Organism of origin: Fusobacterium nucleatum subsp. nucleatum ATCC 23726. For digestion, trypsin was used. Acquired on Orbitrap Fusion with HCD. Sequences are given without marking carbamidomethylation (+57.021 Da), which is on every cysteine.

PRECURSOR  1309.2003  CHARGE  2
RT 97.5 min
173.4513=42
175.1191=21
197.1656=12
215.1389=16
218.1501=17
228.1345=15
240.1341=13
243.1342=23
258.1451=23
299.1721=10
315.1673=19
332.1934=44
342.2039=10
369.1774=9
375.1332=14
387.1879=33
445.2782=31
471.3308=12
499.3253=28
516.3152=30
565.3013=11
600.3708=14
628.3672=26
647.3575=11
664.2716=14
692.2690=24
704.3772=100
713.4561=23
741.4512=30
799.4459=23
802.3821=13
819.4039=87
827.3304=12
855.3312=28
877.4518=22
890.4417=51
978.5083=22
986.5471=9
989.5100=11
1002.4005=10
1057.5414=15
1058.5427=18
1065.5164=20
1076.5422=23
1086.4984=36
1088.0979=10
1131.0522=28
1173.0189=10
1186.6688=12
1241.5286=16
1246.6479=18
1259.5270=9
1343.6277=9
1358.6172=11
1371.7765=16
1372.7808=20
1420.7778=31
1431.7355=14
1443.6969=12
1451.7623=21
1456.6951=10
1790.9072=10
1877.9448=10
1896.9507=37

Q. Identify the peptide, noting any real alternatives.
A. KLSGIEISTGSLGQGLSVAN[+0.9840]GMALNAK
P(correct): 99%

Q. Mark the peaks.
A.
* 215.1389 = int(IE-28)
* 218.1501 = y2
* 228.1345 = int(LN)
* 240.1341 = int(LSG-18)
* 243.1342 = int(IE)
* 258.1451 = int(LSG)
* 299.1721 = int(LGQ)
* 315.1673 = y3-17
* 332.1934 = y3
* 375.1332 = int(AN[+0.9840]GM)
* 387.1879 = int(SGIE)
* 445.2782 = y4
* 471.3308 = a5
* 499.3253 = b5
* 516.3152 = y5
* 600.3708 = a6
* 628.3672 = b6
* 647.3575 = y6
* 704.3772 = y7
* 713.4561 = a7
* 741.4512 = b7
* 802.3821 = y8-17
* 819.4039 = y8
* 890.4417 = y9
* 986.5471 = b10
* 989.5100 = y10
* 1076.5422 = y11
* 1186.6688 = b12
* 1246.6479 = y13
* 1431.7355 = y15

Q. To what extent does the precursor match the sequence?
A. Error +2.6 ppm vs. calculated m/z 1309.1969.